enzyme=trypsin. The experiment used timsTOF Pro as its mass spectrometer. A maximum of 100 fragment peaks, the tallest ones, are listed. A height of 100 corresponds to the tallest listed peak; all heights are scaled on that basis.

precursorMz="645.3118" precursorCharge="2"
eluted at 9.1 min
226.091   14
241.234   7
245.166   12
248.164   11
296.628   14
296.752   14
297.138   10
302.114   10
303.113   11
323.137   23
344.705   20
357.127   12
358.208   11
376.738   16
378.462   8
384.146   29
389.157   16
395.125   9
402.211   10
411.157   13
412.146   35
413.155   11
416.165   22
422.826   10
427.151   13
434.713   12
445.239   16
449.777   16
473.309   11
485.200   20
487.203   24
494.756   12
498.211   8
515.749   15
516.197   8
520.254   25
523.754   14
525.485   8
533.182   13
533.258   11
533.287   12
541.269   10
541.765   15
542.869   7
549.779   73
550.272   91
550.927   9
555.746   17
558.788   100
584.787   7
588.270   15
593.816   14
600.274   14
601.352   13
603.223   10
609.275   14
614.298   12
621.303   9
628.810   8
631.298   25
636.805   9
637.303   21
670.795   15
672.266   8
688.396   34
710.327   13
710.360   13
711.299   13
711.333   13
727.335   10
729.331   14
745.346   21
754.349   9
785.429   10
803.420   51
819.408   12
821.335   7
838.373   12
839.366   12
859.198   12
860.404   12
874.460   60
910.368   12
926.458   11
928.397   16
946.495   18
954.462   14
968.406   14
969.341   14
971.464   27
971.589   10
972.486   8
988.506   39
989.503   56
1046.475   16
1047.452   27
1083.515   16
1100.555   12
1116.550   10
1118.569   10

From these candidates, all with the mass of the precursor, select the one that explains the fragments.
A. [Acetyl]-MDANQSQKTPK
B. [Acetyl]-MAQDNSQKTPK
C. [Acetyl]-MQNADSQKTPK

C, which is [Acetyl]-MQNADSQKTPK.

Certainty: very strong, 99%
Interpreted peaks: 558.788 (y10^2+), 550.272 (y10-17^2+), 549.779 (y10-18^2+), 874.460 (y8), 803.420 (y7), 988.506 (y9), 688.396 (y6), 971.464 (y9-17), 487.203 (b4), 416.165 (b3), 344.705 (y6^2+), 445.239 (internal SQKT), 928.397 (b8-17), 1046.475 (b9), 494.756 (y9^2+), 358.208 (internal QKT), 473.309 (y4), 302.114 (b2), 402.211 (y7^2+), 785.429 (y7-18), 1116.550 (y10), 636.805 (p-17^2+)